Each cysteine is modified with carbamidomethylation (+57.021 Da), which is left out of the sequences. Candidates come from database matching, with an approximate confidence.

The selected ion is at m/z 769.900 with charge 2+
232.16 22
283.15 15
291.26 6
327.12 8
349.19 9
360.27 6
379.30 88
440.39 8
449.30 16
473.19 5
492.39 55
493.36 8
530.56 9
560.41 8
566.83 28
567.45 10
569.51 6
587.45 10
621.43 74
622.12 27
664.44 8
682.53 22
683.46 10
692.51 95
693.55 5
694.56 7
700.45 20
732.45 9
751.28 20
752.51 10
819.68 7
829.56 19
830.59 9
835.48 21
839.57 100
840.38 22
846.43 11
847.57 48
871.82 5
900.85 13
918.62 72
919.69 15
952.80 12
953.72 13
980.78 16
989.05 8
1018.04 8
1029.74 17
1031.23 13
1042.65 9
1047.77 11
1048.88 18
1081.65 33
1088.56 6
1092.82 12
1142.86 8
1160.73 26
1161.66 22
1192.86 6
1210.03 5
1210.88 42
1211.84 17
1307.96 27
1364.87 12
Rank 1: GGTIEELFAELFGR
Certainty: fairly high, 90%
Formula: C70H107N17O22; Share of listed intensity explained: 68%; Taxon: Trypanosoma brucei; Precursor neutral mass: 1537.785 Da
Ions assigned:
232.16 22 y2
283.15 15 ?
291.26 6 ?
327.12 8 ?
349.19 9 ?
360.27 6 ?
379.30 88 y3
440.39 8 b5-H2O
449.30 16 ?
473.19 5 ?
492.39 55 y4
493.36 8 y4 isotope
530.56 9 ?
560.41 8 ?
566.83 28 ?
567.45 10 ?
569.51 6 b6-H2O
587.45 10 b6
621.43 74 y5
622.12 27 ?
664.44 8 ?
682.53 22 b7-H2O
683.46 10 b7-H2O isotope
692.51 95 y6
693.55 5 y6 isotope
694.56 7 ?
700.45 20 b7
732.45 9 ?
751.28 20 ?
752.51 10 ?
819.68 7 a8
829.56 19 b8-H2O
830.59 9 b8-H2O isotope
835.48 21 ?
839.57 100 y7
840.38 22 y7 isotope
846.43 11 ?
847.57 48 b8
871.82 5 ?
900.85 13 ?
918.62 72 b9
919.69 15 b9 isotope
952.80 12 y8
953.72 13 ?
980.78 16 ?
989.05 8 ?
1018.04 8 ?
1029.74 17 ?
1031.23 13 ?
1042.65 9 ?
1047.77 11 b10
1048.88 18 ?
1081.65 33 y9
1088.56 6 ?
1092.82 12 ?
1142.86 8 ?
1160.73 26 b11
1161.66 22 b11 isotope
1192.86 6 y10-H2O
1210.03 5 ?
1210.88 42 y10
1211.84 17 y10 isotope
1307.96 27 ?
1364.87 12 b13

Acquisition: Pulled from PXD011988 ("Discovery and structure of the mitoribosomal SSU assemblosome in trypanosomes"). The sample is from Trypanosoma brucei brucei TREU927. Reduction (TCEP), alkylation (iodoacetamide), Lys-C and trypsin digestion, Sep-Pak tC18 cleanup; LC-MS/MS on LTQ Orbitrap Elite, 120,000 resolution MS1, ion trap fragmentation. Sample conditions: strain: TREU927; material: affinity-purified mitoribosomal small subunit assembly intermediate. Digestion of the proteins employed trypsin. The mass spectrometer was LTQ Orbitrap Elite. Fragment tolerance: 0.5 m/z.